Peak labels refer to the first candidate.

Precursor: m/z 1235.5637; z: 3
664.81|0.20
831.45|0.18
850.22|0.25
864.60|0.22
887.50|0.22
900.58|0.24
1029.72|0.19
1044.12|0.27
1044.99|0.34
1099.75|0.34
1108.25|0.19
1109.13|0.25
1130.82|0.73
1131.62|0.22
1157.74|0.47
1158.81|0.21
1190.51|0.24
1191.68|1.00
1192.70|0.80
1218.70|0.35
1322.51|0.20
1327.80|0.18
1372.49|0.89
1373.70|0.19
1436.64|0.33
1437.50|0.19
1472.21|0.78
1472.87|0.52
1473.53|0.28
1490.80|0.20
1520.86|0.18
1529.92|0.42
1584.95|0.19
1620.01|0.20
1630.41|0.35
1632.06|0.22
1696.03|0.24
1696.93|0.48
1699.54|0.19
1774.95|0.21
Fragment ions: y12++ 664.81; y16++ 850.22; y8+ 900.58; y9+ 1029.72; y20++ 1044.12; y21++ 1108.25; y10+ 1157.74; y10+ 13C 1158.81; y12+ 1327.80; y26++ 1372.49; y27++ 1436.64; y28++ 1472.21; b14+ 1490.80; y31++ 1630.41; b32++ 1696.03
Possible sequences:
* (cam)-GSDESDDAKTEAQVQSTAEAGQDVAKEEQAQEPAK: 0.30

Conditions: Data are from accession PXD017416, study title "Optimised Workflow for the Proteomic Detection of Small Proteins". Organism: Bacillus subtilis subsp. subtilis str. 168. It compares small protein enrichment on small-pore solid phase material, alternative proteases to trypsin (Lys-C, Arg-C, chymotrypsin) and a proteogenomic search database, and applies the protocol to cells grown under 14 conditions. The peptides result from digestion with trypsin. Fragmentation = CID. MS2 resolution: low (0.5 m/z tolerance).